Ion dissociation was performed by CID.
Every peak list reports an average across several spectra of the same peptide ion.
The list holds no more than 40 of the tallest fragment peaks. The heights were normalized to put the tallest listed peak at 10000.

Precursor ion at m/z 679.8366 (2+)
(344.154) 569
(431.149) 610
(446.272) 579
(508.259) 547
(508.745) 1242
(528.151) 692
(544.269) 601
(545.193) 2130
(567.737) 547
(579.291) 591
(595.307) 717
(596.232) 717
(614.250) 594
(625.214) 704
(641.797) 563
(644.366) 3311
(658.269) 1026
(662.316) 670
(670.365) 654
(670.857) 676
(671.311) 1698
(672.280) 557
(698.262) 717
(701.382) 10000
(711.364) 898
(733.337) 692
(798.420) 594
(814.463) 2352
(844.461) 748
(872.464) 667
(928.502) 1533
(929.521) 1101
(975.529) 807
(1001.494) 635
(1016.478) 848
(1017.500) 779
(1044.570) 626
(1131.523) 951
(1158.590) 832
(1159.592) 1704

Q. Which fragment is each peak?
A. y4 = 446.27, y6 = 644.37, y7 = 701.38, y8 = 814.46, y9 = 928.50, y11++ = 579.29, b4 = 431.15, b5 = 545.19, b6 = 658.27, b5-NH3 = 528.15, b7-NH3 = 698.26, parent-NH3++ = 671.31, y9 13C = 929.52

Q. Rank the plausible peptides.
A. SNDNNLGPTTGLR 99%

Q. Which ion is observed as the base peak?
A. The signal at m/z 701.382 is annotated y7: the last 7 residues (GPTTGLR), charge 1+.

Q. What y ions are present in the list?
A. y4, y6, y7, y8, y9 and y11.